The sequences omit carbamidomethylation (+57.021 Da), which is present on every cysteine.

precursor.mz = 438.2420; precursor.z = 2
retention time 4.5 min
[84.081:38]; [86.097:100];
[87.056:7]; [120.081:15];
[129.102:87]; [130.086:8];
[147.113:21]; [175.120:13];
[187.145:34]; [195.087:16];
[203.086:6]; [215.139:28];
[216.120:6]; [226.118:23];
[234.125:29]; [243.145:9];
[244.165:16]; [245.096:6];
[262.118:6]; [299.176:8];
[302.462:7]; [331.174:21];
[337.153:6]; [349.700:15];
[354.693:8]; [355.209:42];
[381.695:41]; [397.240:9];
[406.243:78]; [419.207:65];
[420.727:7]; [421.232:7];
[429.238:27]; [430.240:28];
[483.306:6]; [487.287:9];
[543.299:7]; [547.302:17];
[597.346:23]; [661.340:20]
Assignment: LTNKPM[Oxidation]R
Match probability: 99%
Chemical formula: C36H66N12O11S | Monoisotopic mass: 874.4695 Da | Matched intensity: 64% | Bonds covered: 5 of 6 | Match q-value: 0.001 | Residues whose order the peaks leave open: P5-M6
Fragment assignments: 84.081 = imm. K-NH3, 86.097 = imm. L/I, 87.056 = imm. N, 175.120 = y_1, 187.145 = a_2, 215.139 = b_2, 299.176 = y_5-CH4SO²⁺, 331.174 = y_5²⁺, 349.700 = y_6-CH4SO²⁺, 355.209 = y_3-CH4SO, 381.695 = y_6²⁺, 406.243 = prec-CH4SO²⁺, 419.207 = y_3, 429.238 = prec-H2O²⁺, 483.306 = y_4-CH4SO, 547.302 = y_4, 597.346 = y_5-CH4SO, 661.340 = y_5

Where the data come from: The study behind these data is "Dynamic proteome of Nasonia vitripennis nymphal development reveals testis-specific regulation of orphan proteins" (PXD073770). The sample is from Nasonia vitripennis. The proteins underwent trypsin digestion. The spectra were recorded on Q Exactive HF.